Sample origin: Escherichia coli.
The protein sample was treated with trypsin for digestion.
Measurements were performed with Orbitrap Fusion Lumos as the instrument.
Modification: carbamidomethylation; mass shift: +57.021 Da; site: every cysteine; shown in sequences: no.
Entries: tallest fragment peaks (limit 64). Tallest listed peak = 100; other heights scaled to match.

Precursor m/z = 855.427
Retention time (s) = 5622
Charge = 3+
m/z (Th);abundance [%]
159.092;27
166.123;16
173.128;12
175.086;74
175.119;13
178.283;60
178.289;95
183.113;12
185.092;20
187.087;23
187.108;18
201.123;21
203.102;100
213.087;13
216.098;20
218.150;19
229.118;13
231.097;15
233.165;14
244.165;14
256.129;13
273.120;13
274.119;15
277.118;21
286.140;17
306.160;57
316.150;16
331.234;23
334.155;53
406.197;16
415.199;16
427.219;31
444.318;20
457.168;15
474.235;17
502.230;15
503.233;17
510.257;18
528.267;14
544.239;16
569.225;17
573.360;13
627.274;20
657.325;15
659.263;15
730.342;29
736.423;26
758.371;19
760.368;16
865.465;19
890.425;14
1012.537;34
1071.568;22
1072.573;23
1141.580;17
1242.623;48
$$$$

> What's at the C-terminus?
K, lysine.

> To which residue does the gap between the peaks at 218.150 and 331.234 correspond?
The gap is 113.084, which matches leucine or isoleucine (L/I), residue mass 113.084.

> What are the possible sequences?
1. FWPSLETFTNVTEFEYEILAK, probability 0.99

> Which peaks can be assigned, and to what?
306.160 (a2); 334.155 (b2); 1242.623 (y10); 1012.537 (y8); 427.219 (PSLE internal); 159.092 (imm(W)); 736.423 (y6); 331.234 (y3); 201.123 (y2-NH3); 444.318 (y4); 865.465 (y7); 218.150 (y2); 569.225 (EFEY internal); 1141.580 (y9); 406.197 (YEI internal); 760.368 (b6); 166.123 (y3²⁺); 528.267 (PSLET internal); 573.360 (y5)